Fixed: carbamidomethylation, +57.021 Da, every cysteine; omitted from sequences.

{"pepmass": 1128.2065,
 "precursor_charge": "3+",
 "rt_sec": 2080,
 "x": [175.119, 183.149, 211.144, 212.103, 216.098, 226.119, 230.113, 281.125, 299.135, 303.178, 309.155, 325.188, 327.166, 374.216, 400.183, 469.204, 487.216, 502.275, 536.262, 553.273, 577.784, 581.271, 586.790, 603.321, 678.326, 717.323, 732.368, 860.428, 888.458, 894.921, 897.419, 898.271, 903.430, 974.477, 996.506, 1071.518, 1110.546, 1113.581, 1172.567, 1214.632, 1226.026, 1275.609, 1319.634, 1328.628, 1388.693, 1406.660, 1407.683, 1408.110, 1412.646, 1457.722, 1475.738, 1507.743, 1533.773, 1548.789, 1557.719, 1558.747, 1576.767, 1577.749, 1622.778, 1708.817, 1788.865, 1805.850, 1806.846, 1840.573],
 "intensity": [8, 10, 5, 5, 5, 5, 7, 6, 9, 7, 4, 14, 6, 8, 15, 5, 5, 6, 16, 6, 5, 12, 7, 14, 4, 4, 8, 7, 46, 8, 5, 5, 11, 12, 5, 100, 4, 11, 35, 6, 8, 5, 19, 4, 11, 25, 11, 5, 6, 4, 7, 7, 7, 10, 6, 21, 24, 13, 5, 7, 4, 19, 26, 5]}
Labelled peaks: {"175.119": "y1", "303.178": "y2", "374.216": "y3", "502.275": "y4", "603.321": "y5", "732.368": "y6", "860.428": "y7", "974.477": "y8", "1071.518": "y9", "536.262": "y9²⁺", "1172.567": "y10", "586.790": "y10²⁺", "1319.634": "y11", "1406.660": "y12", "1507.743": "y13", "1708.817": "y15", "1805.850": "y16", "903.430": "y16²⁺", "230.113": "b3", "581.271": "b6", "678.326": "b7", "888.458": "b9", "1113.581": "b11", "1214.632": "b12", "1388.693": "b14", "1475.738": "b15", "1576.767": "b16", "577.784": "y10-H2O²⁺", "894.921": "y16-NH3²⁺", "212.103": "b3-H2O", "1457.722": "b15-H2O", "1558.747": "b16-H2O", "553.273": "a6", "183.149": "int PL-CO", "211.144": "int PL", "216.098": "int NT", "226.119": "int PQ", "281.125": "int PSN-H2O", "299.135": "int PSN", "309.155": "int PQT-H2O", "327.166": "int PQT", "400.183": "int TPSN", "469.204": "int PNQE", "487.216": "int QETQ", "1806.846": "y16 13C"}
Match: SAAVDHPPLPQTSSSTPSNTSFTPNQETQAQR with an M+1 precursor
ID confidence: very likely, 90%
Matched intensity: 83%
Source protein: Myeloid cell nuclear differentiation antigen (MNDA, P41218)
Residues: 167-198
Species: Homo sapiens
Neutral mass: 3381.598 Da (M+1 peak)

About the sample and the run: This sample is of Homo sapiens origin. Recorded for this sample: clinical group: histologically normal; time: adult; material: monocytes; extract: basic reversed-phase peptide fractionation; method: basic reversed-phase fractionation, LTQ Orbitrap Elite; fraction: 16. The peptide ions were fragmented by HCD.